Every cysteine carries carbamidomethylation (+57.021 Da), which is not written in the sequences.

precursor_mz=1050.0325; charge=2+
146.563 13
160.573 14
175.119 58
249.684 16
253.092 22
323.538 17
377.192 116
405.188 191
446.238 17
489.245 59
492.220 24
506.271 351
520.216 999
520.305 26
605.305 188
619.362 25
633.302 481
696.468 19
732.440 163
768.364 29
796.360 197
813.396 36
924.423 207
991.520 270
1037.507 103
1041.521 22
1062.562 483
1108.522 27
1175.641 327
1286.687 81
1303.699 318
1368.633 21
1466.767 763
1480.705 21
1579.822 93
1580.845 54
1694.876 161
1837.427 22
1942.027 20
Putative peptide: LN[-17.0265]GHDIYQLAGSDIIPYAR 0.70
Peak annotations: 175.119 [y(1)], 253.092 [int(HD)], 377.192 [a(4)], 405.188 [b(4)], 489.245 [y(4)-NH3], 492.220 [a(5)], 506.271 [y(4)], 520.216 [b(5)], 605.305 [a(6)], 619.362 [y(5)], 633.302 [b(6)], 732.440 [y(6)], 768.364 [a(7)], 796.360 [b(7)], 924.423 [b(8)], 991.520 [y(9)], 1037.507 [b(9)], 1041.521 [precursor-NH3^2], 1062.562 [y(10)], 1175.641 [y(11)], 1286.687 [y(12)-NH3], 1303.699 [y(12)], 1466.767 [y(13)], 1480.705 [b(14)], 1694.876 [y(15)]

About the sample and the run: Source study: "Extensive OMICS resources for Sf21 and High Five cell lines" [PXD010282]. The study's record names Spodoptera frugiperda and Trichoplusia ni. Proteolysis: trypsin. The peak lists were processed by MaxQuant, which moves fragments of known charge to their 1+ m/z.